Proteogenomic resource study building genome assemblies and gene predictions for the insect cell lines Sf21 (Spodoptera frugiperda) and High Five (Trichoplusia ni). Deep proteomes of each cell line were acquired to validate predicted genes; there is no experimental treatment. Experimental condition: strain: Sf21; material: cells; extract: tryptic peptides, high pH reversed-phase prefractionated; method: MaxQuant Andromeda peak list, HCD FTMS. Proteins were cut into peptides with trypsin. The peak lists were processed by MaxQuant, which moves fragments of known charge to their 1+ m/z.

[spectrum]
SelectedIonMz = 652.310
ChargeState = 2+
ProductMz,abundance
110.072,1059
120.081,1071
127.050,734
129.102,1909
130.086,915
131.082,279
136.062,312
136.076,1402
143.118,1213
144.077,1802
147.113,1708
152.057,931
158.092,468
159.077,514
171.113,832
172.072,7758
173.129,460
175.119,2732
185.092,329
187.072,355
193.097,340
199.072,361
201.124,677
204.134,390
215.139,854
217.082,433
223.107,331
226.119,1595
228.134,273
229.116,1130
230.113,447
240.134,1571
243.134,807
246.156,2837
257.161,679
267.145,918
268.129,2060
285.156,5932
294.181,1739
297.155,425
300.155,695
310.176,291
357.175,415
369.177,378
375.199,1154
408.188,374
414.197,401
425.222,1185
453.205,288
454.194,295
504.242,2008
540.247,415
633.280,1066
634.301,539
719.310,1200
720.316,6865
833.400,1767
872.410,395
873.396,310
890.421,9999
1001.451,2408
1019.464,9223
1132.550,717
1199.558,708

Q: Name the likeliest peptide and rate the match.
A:
1. NGLEGLSEEEAR: near certain, 99%

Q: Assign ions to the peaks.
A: y1 175.119; y2 246.156; y3 375.199; y4 504.242; y5 633.280; y6 720.316; y7 833.400; y8 890.421; y9 1019.464; y10 1132.550; b2 172.072; b3 285.156; b4 414.197; y1-17 158.092; y8-18 872.410; y8-17 873.396; y9-18 1001.451; b3-18 267.145; b3-17 268.129; b5-18 453.205; b5-17 454.194; a2 144.077; a3 257.161; int GL-28 143.118; int EG-28 159.077; int GL 171.113; int LS-28 173.129; int EG 187.072; int SE-18 199.072; int LS 201.124; int LE-28 215.139; int SE 217.082; int LE 243.134; int GLE 300.155; int GLEG 357.175

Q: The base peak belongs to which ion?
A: m/z 890.421: y8, the last 8 residues (GLSEEEAR), charge 1+.